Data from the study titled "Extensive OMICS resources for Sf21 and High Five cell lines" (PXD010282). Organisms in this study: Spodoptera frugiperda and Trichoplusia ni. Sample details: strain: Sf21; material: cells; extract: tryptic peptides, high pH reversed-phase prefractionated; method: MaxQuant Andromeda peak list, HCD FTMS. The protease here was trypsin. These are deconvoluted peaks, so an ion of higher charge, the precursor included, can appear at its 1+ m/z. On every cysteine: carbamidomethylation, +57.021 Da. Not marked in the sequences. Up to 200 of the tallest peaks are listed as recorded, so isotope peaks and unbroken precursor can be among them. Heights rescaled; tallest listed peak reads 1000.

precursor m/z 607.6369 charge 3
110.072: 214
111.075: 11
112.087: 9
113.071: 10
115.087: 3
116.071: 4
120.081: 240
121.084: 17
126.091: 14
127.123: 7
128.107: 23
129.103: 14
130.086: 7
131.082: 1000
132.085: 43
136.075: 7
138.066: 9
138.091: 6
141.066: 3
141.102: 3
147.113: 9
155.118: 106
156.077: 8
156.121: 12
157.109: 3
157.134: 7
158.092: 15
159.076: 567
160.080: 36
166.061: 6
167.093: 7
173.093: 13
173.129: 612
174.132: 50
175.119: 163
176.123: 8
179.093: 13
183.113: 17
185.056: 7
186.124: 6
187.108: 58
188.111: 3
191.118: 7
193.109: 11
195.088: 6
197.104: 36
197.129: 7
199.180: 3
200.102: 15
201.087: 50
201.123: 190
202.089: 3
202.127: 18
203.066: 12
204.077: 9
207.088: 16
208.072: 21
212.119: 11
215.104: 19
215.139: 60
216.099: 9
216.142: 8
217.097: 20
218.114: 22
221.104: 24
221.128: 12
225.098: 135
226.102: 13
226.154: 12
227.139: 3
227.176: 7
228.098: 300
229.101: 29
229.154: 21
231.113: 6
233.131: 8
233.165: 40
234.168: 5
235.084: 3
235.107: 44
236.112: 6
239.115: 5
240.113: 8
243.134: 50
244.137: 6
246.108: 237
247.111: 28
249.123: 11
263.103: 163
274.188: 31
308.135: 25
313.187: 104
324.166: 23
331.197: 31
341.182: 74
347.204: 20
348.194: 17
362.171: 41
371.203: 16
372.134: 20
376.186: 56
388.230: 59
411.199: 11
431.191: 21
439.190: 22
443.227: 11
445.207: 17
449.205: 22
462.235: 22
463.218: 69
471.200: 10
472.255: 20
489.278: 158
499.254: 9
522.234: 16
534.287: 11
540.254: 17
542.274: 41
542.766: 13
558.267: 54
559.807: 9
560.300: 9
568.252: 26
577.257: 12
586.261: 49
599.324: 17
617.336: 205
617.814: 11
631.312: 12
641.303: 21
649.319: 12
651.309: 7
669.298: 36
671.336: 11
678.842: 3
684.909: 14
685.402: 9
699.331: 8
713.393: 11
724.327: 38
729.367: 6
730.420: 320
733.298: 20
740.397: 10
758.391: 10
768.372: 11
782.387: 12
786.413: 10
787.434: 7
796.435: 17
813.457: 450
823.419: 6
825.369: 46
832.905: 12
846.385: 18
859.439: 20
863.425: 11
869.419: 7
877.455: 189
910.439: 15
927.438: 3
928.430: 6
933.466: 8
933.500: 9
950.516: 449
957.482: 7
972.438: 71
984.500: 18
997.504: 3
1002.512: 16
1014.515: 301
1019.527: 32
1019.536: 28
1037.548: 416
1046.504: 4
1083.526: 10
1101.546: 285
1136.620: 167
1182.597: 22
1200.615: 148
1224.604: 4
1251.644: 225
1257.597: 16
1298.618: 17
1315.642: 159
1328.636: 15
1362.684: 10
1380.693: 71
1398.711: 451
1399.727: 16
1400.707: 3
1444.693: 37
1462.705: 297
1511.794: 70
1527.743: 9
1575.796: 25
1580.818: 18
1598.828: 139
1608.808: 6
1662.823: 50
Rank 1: SASIFDVSHM[Oxidation]LQTNVR
Assignment confidence: secure
PTMs: oxidation on M10; Explained intensity: 83%; Backbone bonds with an ion: 14 of 15; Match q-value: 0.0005; Order not shown by the fragments: S1-A2
Ions assigned: 131.082 (a2), 173.129 (SI-CO internal), 159.076 (b2), 1398.711 (y12-CH4SO), 813.457 (y7-CH4SO), 950.516 (y8-CH4SO), 1037.548 (y9-CH4SO), 730.420 (y6), 1014.515 (y8), 228.098 (b3-H2O), 1462.705 (y12), 1101.546 (y9), 120.081 (imm F), 246.108 (b3), 1251.644 (y11-CH4SO), 110.072 (imm H), 617.336 (y5), 201.123 (SI internal), 877.455 (y7), 1136.620 (y10-CH4SO), 175.119 (y1), 263.103 (FD internal), 1315.642 (y11), 489.278 (y4), 1200.615 (y10), 1598.828 (y14-CH4SO), 225.098 (SH internal), 341.182 (b4-H2O), 1511.794 (y13-CH4SO), 463.218 (SIFD internal), 388.230 (y3), 187.108 (VS internal), 376.186 (IFD internal), 174.132 (SI-CO internal 13C), 1662.823 (y14), 235.107 (FD-CO internal), 132.085 (a2 13C), 542.274 (y9-H2O 2+), 362.171 (FDV internal), 1444.693 (y12-H2O), 197.104 (SH-CO internal), 160.080 (b2 13C), 274.188 (y2), 229.101 (b3-H2O 13C), 247.111 (b3 13C), 1575.796 (y13), 324.166 (VSH internal), 218.114 (a3), 449.205 (FDVS internal), 439.190 (DVSH internal), 1182.597 (y10-H2O), 372.134 (SHM[Oxidation] internal), 859.439 (y7-H2O), 472.255 (y4-NH3), 215.104 (DV internal), 202.127 (SI internal 13C), 183.113 (SI-H2O internal), 121.084 (imm F 13C), 1298.618 (y11-NH3), 348.194 (SIF internal), 599.324 (y5-H2O), 207.088 (SH-H2O internal), 371.203 (y3-NH3), 158.092 (y1-NH3), 542.766 (y9-NH3 2+), 226.102 (SH internal 13C), 649.319 (y11-H2O 2+), 111.075 (imm H 13C), 713.393 (y6-NH3), 443.227 (QTNV internal), 471.200 (VSHM[Oxidation] internal), 112.087 (imm R-NH3), 216.099 (TN internal), 176.123 (y1 13C), 236.112 (FD-CO internal 13C), 141.066 (b2-H2O), 188.111 (VS internal 13C), 157.109 (y1-H2O)